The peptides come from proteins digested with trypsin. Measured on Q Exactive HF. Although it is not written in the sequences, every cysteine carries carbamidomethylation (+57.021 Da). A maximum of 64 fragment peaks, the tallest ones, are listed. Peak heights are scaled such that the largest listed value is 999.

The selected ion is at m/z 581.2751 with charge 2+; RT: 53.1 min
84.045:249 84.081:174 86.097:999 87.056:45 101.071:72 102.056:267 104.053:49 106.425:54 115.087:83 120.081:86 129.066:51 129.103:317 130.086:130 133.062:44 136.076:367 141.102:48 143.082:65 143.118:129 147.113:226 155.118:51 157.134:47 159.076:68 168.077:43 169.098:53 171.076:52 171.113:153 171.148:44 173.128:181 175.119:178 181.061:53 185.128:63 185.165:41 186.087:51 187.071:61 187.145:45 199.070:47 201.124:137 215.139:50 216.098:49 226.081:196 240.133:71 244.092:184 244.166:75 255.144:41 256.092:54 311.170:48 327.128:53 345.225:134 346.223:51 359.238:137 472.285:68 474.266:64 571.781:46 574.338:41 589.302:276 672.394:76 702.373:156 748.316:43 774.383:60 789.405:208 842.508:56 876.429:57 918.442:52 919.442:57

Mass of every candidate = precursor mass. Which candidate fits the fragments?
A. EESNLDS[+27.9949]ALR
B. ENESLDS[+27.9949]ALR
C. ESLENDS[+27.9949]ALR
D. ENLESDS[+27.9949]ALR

Candidate B, ENESLDS[+27.9949]ALR. Totals of matched b and y ions: 5 for A, 8 for B, 4 for C and 6 for D.

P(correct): 0.90
Interpreted peaks: [(86.097, "immonium L/I"), (589.302, "y5"), (102.056, "a1"), (84.045, "immonium E-H2O"), (789.405, "y7"), (226.081, "b2-H2O"), (244.092, "b2"), (175.119, "y1"), (702.373, "y6"), (359.238, "y3"), (474.266, "y4"), (919.442, "y8 M+1"), (918.442, "y8"), (216.098, "a2"), (87.056, "immonium N")]